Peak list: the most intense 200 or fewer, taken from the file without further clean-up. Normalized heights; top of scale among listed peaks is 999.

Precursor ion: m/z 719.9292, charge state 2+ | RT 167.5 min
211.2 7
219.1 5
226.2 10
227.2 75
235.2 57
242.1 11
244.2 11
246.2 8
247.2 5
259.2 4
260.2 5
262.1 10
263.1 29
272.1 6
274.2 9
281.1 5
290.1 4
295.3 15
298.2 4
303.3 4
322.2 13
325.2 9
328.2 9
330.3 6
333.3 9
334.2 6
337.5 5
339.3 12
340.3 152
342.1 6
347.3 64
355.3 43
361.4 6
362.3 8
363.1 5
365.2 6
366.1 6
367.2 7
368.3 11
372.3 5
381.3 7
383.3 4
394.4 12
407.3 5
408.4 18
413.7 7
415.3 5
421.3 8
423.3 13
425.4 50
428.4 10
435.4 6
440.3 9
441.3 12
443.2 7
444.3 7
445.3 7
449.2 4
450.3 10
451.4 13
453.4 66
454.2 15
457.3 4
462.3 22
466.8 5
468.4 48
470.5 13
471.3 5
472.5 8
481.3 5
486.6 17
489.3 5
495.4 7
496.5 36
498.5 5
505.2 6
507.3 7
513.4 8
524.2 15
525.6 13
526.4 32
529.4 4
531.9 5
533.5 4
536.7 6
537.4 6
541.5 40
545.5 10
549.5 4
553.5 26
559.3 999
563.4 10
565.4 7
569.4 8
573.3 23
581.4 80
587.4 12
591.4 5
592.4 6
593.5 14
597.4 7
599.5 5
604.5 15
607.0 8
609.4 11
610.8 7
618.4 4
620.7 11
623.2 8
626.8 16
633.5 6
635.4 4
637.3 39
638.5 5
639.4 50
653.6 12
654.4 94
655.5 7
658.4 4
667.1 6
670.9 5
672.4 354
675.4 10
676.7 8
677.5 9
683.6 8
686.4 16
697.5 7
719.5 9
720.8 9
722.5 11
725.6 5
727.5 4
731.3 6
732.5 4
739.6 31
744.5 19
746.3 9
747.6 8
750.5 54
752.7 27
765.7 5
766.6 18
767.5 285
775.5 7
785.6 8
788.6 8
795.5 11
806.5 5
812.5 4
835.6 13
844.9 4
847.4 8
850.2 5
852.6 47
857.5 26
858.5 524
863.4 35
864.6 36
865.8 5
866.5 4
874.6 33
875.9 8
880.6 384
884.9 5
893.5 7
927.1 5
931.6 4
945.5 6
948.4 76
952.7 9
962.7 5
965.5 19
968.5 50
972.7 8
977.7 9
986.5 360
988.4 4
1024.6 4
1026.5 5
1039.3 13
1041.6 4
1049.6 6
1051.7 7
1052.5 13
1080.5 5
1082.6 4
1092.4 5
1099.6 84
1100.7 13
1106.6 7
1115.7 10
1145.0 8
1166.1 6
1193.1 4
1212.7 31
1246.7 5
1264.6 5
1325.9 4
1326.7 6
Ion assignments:
347.3 y3+
462.3 y4+
559.3 y5+
672.4 y6+
858.5 y7+
986.5 y8+
1099.6 y9+
1212.7 y10+
227.2 b2+
340.3 b3+
453.4 b4+
581.4 b5+
767.5 b6+
880.6 b7+
968.5 y8-H2O+
750.5 b6-NH3+
425.4 a4+
553.5 a5+
739.6 a6+
852.6 a7+
654.4 y6-H2O+ or y11-H2O++
454.2 b4+ iso1
1100.7 y9+ iso1
Possible sequences:
1. LILIQWIPDTAR (high)
Modified residues: none
Formula: C68H111N17O17
Mass error: +6.6 ppm
Matched intensity: 67%
Observed mass: 1437.844 Da

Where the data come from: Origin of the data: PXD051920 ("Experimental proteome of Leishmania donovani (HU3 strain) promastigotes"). Sample origin: Leishmania donovani. Sample conditions: strain: HU3; material: promastigote cells; time: mid-logarithmic growth phase; medium: RPMI with 10% fetal bovine serum and hemin. Protein cleavage by trypsin. MS/MS acquired on LTQ Orbitrap Velos. Fragment tolerance: 0.5 m/z.